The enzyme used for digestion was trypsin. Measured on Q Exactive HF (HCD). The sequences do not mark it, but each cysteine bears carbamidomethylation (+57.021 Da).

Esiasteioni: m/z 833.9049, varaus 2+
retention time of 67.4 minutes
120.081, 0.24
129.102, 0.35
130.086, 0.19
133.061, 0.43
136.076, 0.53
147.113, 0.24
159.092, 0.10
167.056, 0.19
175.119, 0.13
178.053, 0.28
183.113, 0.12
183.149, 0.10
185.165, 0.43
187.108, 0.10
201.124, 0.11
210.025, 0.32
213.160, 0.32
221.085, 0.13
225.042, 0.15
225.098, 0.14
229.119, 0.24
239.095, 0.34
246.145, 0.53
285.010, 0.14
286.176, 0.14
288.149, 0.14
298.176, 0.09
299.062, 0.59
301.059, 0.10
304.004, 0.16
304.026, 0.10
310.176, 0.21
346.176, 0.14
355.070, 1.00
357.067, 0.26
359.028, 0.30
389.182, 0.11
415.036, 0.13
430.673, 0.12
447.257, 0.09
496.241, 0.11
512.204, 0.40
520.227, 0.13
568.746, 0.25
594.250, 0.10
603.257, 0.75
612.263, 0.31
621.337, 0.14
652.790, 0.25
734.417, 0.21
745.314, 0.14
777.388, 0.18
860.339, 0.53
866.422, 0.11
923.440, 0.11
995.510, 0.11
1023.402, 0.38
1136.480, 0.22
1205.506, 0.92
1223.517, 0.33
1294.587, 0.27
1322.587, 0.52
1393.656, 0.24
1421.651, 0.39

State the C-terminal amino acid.
The residue is asparagine (N).

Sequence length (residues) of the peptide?
Number of residues: 14.

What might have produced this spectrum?
RMPCAEDYLSVVLN [almost certain]

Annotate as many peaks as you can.
y1	133.061
imm Y	136.076
int(LS-H2O)	183.113
int(VL-CO)	185.165
int(SV)	187.108
int(LS)	201.124
int(VL)	213.160
y2-NH3	229.119
y2	246.145
int(SVV)	286.176
b2	288.149
b7²⁺	430.673
b8²⁺	512.204
b9²⁺	568.746
b10-H2O²⁺	603.257
b10²⁺	612.263
b11-H2O²⁺	652.790
b6	745.314
b7	860.339
b8	1023.402
b9	1136.480
b10-H2O	1205.506
b10	1223.517
a11	1294.587
b11	1322.587
a12	1393.656
b12	1421.651

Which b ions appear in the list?
b2, b6, b7, b8, b9, b10, b11 and b12.

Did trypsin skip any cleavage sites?
1, on the C-terminal side of R1.